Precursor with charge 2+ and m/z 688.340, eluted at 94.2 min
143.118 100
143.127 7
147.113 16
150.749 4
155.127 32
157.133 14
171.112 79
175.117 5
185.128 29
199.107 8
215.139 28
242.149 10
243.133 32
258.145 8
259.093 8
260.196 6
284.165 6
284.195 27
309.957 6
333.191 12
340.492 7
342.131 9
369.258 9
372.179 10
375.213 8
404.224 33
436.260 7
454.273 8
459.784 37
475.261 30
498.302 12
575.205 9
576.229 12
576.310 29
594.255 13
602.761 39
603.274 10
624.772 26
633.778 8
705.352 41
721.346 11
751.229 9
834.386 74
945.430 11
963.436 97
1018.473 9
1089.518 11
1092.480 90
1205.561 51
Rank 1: AVLEQ[Deamidated]EETAAASR
Match probability: 0.99
Calculated mass: 1374.6627 Da | Cleavages seen: 10 of 12 | Measured neutral mass: 1374.665 Da | Stretches of unproven order: A1-V2, A11-S12
Annotated peaks:
143.118 100 a(2)+
143.127 7 unknown
147.113 16 unknown
150.749 4 unknown
155.127 32 unknown
157.133 14 unknown
171.112 79 b(2)+
175.117 5 y(1)+
185.128 29 unknown
199.107 8 unknown
215.139 28 internal-LE-CO
242.149 10 unknown
243.133 32 internal-LE
258.145 8 unknown
259.093 8 internal-EQ[Deamidated]
260.196 6 unknown
284.165 6 unknown
284.195 27 b(3)+
309.957 6 unknown
333.191 12 y(3)+
340.492 7 unknown
342.131 9 unknown
369.258 9 unknown
372.179 10 unknown
375.213 8 unknown
404.224 33 y(4)+
436.260 7 unknown
454.273 8 unknown
459.784 37 unknown
475.261 30 y(5)+
498.302 12 unknown
575.205 9 unknown
576.229 12 unknown
576.310 29 y(6)+
594.255 13 unknown
602.761 39 unknown
603.274 10 unknown
624.772 26 unknown
633.778 8 unknown
705.352 41 y(7)+
721.346 11 unknown
751.229 9 unknown
834.386 74 y(8)+
945.430 11 y(9)-H2O+
963.436 97 y(9)+
1018.473 9 unknown
1089.518 11 unknown
1092.480 90 y(10)+
1205.561 51 y(11)+

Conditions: Taxonomy: Homo sapiens. Conditions of this sample: strain: U2OS; material: whole cell lysate; method: SILAC (light vs heavy arginine), Q Exactive Top10 DDA. Cleaved with trypsin. Fragmentation used: HCD.